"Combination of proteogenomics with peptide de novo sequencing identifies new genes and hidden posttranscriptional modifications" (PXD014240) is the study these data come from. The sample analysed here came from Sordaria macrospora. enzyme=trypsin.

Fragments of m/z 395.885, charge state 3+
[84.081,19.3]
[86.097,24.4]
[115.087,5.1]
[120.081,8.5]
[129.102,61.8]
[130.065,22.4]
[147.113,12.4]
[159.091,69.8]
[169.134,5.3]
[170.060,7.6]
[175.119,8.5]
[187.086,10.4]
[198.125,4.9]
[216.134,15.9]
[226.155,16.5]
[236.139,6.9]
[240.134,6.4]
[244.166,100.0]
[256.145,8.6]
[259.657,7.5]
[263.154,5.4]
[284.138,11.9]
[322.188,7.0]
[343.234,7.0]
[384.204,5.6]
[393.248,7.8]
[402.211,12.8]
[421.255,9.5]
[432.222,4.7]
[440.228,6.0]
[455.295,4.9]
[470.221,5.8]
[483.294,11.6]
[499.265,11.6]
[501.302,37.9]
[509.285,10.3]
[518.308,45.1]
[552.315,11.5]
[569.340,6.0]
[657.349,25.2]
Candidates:
1) SKWPWGTVPK (confidence 99%)
Mods: none
Bond coverage: 7 of 9
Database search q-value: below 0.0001
Protein match: Conidiation-specific protein 13 (SMACR_03017, A0A8S8ZIG5)
Annotated peaks: 147.11 (y(1)), 244.17 (y(2)), 343.23 (y(3)), 501.30 (y(5)), 216.13 (b(2)), 402.21 (b(3)), 499.27 (b(4)), 129.10 (y(1)-H2O), 226.16 (y(2)-H2O), 483.29 (y(5)-H2O), 198.13 (b(2)-H2O), 384.20 (b(3)-H2O), 256.15 (int. WP-CO), 284.14 (int. WP), 470.22 (int. WPW), 84.08 (imm K-NH3), 159.09 (imm W)
Likely co-fragmented peptide: KVQVNVPVFR (3+), giving 175.12 (y(1)), 322.19 (y(2)), 421.26 (y(3)), 455.30 (b(4)), 518.31 (y(4)), 569.34 (b(5))